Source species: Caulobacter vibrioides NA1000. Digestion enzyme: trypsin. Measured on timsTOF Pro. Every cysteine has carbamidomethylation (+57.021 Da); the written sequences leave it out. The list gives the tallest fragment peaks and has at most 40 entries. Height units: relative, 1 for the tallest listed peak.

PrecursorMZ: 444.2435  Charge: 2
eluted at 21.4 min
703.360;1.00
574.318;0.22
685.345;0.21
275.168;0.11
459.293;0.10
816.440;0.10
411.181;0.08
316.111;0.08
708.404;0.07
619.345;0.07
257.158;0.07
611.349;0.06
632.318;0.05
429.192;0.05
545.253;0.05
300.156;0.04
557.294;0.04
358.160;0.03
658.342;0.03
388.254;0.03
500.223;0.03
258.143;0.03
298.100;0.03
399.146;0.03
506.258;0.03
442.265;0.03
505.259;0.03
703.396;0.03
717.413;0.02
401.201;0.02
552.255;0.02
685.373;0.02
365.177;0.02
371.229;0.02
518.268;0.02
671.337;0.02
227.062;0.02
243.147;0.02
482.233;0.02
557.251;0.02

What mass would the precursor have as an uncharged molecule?
From (m/z − 1.00728) × 2 we get 886.472 Da.

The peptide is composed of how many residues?
Its length is 8 residues.

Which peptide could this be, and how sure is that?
{"AIEDALQK": 0.99}

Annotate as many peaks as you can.
275.168  y2
388.254  y3
459.293  y4
574.318  y5
703.360  y6
816.440  y7
429.192  b4
257.158  y2-H2O
258.143  y2-NH3
371.229  y3-NH3
442.265  y4-NH3
557.294  y5-NH3
685.345  y6-H2O
411.181  b4-H2O
482.233  b5-H2O
401.201  a4
298.100  EDA-H2O internal
300.156  DAL internal
316.111  EDA internal
358.160  IED internal

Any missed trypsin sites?
Zero.

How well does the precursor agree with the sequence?
The error is -4.0 ppm, given a calculated m/z of 444.2453.

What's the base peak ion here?
That peak, m/z 703.360, is y6: the last 6 residues (EDALQK), charge 1+.